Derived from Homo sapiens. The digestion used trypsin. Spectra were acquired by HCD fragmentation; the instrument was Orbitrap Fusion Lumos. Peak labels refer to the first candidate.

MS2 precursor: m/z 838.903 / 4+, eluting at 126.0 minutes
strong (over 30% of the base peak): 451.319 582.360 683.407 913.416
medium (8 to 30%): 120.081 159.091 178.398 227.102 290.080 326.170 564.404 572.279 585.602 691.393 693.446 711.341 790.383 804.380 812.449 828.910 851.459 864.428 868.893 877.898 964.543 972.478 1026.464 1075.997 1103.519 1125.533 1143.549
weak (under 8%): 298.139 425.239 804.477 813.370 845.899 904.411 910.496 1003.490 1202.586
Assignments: 451.319 (y1) | 582.360 (y2) | 683.407 (y3) | 812.449 (y4) | 972.478 (y5) | 1103.519 (y6) | 1202.586 (y7) | 1003.490 (b5) | 711.341 (b9^2+) | 804.380 (b10^2+) | 877.898 (b11^2+) | 913.416 (b12^2+) | 1026.464 (b14^2+) | 1075.997 (b15^2+) | 1125.533 (b16^2+) | 1143.549 (b7-18) | 572.279 (b7-18^2+) | 828.910 (b11-98^2+) | 868.893 (b11-18^2+) | 864.428 (b12-98^2+) | 904.411 (b12-18^2+) | 227.102 (internal PE) | 290.080 (internal C[Carbamidomethyl]E) | 298.139 (internal APE) | 326.170 (internal PEV) | 425.239 (internal PEVV) | 120.081 (Imm-F) | 159.091 (Imm-W)
Peptide matches:
1. [TMTpro]-RDS[Phospho]FIGTPYWM[Oxidation]APEVVMC[Carbamidomethyl]ETMK[TMTpro], weak
2. [TMTpro]-RDSFIGT[Phospho]PYWM[Oxidation]APEVVMC[Carbamidomethyl]ETMK[TMTpro], weak
The doubt is over which residue is modified.
Protein match: Serine/threonine-protein kinase 10 (STK10, O94804); Residues: 189-210; Protein's organism: Homo sapiens